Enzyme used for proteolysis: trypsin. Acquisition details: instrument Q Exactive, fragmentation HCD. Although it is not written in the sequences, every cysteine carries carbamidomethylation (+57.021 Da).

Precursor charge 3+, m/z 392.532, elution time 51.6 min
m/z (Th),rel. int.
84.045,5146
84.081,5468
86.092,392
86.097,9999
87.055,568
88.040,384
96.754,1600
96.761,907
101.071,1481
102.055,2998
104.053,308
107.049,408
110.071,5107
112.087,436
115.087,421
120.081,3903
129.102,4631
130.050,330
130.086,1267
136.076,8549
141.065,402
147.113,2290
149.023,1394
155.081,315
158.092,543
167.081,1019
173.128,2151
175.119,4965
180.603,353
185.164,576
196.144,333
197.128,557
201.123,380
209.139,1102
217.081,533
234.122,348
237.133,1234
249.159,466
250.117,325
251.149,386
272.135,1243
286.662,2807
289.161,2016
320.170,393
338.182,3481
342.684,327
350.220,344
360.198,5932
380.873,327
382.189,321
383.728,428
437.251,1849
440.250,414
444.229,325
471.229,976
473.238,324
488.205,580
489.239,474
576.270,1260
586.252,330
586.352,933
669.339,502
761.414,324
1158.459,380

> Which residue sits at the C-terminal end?
R, arginine.

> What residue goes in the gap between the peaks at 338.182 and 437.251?
The spacing comes out at 99.069. That corresponds to valine (V), residue mass 99.068.

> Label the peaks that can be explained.
| m/z | ion |
|---|---|
| 175.119 | y1 |
| 289.161 | y2 |
| 360.198 | y3 |
| 180.603 | y3^2 |
| 489.239 | y4 |
| 576.270 | y5 |
| 201.123 | b2 |
| 338.182 | b3 |
| 437.251 | b4 |
| 158.092 | y1-17 |
| 272.135 | y2-17 |
| 471.229 | y4-18 |
| 320.170 | b3-18 |
| 669.339 | b6-18 |
| 173.128 | a2 |
| 209.139 | int. HV-28 |
| 217.081 | int. SE |
| 237.133 | int. HV |
| 251.149 | int. LH |
| 350.220 | int. LHV |
| 84.045 | E-18 immonium |
| 86.097 | L/I immonium |
| 87.055 | N immonium |
| 102.055 | E immonium |
| 110.071 | H immonium |
| 112.087 | R-17 immonium |
| 136.076 | Y immonium |

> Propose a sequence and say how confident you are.
1) SLHVYSEANR	high

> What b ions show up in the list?
b2, b3 and b4.